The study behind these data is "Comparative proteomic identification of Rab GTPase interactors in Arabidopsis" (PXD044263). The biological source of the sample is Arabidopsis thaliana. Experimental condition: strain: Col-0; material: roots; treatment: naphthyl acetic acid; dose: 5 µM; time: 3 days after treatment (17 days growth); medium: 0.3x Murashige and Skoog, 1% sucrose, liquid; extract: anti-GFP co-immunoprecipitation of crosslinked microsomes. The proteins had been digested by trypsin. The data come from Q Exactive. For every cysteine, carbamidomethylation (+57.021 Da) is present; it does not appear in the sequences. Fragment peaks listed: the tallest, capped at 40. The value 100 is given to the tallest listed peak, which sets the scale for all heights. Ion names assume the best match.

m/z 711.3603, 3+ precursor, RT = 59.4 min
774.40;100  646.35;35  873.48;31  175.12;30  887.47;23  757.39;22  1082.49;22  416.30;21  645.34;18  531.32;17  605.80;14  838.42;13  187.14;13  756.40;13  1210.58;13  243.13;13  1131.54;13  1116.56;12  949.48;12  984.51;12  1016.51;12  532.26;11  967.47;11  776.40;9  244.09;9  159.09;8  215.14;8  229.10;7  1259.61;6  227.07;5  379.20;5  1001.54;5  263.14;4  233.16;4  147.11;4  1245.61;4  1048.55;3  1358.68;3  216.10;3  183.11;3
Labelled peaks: 175.12 (y_1+) | 416.30 (y_3+) | 531.32 (y_4+) | 646.35 (y_5+) | 774.40 (y_6+) | 873.48 (y_7+) | 1001.54 (y_8+) | 1116.56 (y_9+) | 1245.61 (y_10+) | 532.26 (b_5+) | 645.34 (b_6+) | 887.47 (b_8+) | 1016.51 (b_9+) | 1131.54 (b_10+) | 1259.61 (b_11+) | 1358.68 (b_12+) | 756.40 (y_6-H2O+) | 757.39 (y_6-NH3+) | 379.20 (y_6-NH3++) | 984.51 (y_8-NH3+) | 215.14 (int. LE-CO) | 216.10 (int. SQ) | 243.13 (int. LE) | 244.09 (int. DQ)
Candidate: KGMSQLELEDQVQDDLKR
How sure: very high
Lower-ranked matches: none found
PTMs: none | Chemical formula: C88H150N26O33S | Share of listed intensity explained: 74% | Bonds covered: 11 of 17 | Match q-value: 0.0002 | Measured neutral mass: 2131.059 Da